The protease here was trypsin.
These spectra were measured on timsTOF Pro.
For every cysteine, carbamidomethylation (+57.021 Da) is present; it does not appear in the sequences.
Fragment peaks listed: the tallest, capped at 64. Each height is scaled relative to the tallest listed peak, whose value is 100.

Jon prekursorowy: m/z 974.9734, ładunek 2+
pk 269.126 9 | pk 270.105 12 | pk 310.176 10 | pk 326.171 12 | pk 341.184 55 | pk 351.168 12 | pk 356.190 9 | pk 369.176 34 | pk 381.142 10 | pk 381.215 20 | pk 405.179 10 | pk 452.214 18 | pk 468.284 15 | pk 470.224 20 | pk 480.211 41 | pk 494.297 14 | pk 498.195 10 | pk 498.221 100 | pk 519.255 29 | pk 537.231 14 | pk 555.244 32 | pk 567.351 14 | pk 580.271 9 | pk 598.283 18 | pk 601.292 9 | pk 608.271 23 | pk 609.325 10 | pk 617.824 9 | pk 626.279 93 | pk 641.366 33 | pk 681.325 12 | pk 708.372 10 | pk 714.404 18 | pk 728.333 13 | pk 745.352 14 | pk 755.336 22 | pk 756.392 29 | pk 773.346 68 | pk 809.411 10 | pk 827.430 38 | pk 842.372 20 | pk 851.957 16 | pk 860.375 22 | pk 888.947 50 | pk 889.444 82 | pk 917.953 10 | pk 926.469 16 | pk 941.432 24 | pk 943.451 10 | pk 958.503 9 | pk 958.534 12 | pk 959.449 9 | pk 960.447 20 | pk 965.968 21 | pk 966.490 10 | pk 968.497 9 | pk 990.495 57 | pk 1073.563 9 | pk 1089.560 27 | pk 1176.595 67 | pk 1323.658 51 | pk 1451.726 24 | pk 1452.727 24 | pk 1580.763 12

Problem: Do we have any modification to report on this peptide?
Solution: Yes, this peptide carries deamidation on N1.

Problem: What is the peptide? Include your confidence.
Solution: N(deam)GPVEGAFSVYADFLAYK (0.99)

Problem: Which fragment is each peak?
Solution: [(498.22, "b(5)+"), (626.28, "b(7)+"), (889.44, "y(16)++ M+1"), (773.35, "b(8)+"), (1176.60, "y(10)+"), (990.50, "y(8)+"), (341.18, "a(4)+"), (1323.66, "y(11)+"), (888.95, "y(16)++"), (480.21, "b(5)-H2O+"), (827.43, "y(7)+"), (369.18, "b(4)+"), (641.37, "y(5)+"), (555.24, "b(6)+"), (756.39, "y(6)+"), (1089.56, "y(9)+"), (1452.73, "y(13)+ M+1"), (1451.73, "y(13)+"), (941.43, "b(10)-H2O+"), (608.27, "b(7)-H2O+"), (755.34, "b(8)-H2O+"), (860.38, "b(9)+"), (965.97, "parent-H2O++"), (381.22, "y(3)+"), (470.22, "a(5)+"), (842.37, "b(9)-H2O+"), (598.28, "a(7)+"), (745.35, "a(8)+"), (537.23, "b(6)-H2O+"), (494.30, "y(4)+"), (351.17, "b(4)-H2O+"), (326.17, "int. PVE"), (270.11, "b(3)+"), (1580.76, "y(14)+"), (405.18, "int. EGAF"), (310.18, "y(2)+"), (809.41, "y(7)-H2O+"), (959.45, "b(10)+")]

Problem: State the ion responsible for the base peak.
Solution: That peak, m/z 498.221, is b(5)+: the first 5 residues (NGPVE), charge 1+.

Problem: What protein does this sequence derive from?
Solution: Cathepsin B-like cysteine proteinase (XAT740_LOCUS57542, A0A816FR37, Adineta ricciae), residues 253 to 270 (not unique: other genes encoding it, 2).